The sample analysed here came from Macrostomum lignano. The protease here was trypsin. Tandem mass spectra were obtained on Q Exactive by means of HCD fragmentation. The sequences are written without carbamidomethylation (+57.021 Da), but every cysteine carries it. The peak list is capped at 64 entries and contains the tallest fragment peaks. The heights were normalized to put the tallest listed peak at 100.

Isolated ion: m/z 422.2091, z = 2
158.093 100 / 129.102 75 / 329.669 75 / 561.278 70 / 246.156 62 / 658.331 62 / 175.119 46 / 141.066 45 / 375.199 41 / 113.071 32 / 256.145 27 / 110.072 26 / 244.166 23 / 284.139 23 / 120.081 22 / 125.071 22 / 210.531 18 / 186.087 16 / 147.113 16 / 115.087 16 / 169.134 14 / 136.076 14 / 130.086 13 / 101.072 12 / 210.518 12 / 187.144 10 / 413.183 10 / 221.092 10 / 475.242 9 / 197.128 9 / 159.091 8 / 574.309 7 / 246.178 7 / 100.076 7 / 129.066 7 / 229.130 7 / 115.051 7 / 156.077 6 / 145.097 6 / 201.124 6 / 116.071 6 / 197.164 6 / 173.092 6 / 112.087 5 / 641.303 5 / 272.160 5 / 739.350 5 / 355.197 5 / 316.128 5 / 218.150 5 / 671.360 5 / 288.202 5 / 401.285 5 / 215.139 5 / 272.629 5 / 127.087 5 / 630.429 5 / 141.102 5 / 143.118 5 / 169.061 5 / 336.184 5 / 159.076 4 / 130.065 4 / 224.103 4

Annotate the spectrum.
175.119 y1 +R, 246.156 y2 +A, 375.199 y3 +E, 561.278 y4 +W, 658.331 y5 +P, 329.669 y5++, 186.087 b2 +NA, 229.130 y2-NH3, 272.629 y4-NH3++, 641.303 y5-NH3, 169.061 b2-NH3, 158.093 a2, 256.145 PW-CO internal, 284.139 PW internal, 316.128 WE internal, 413.183 PWE internal, 112.087 imm(R-NH3), 159.091 imm(W)

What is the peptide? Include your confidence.
NAPWEAR [confident]

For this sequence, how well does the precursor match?
theoretical_mz=422.2090; error=+0.2 ppm.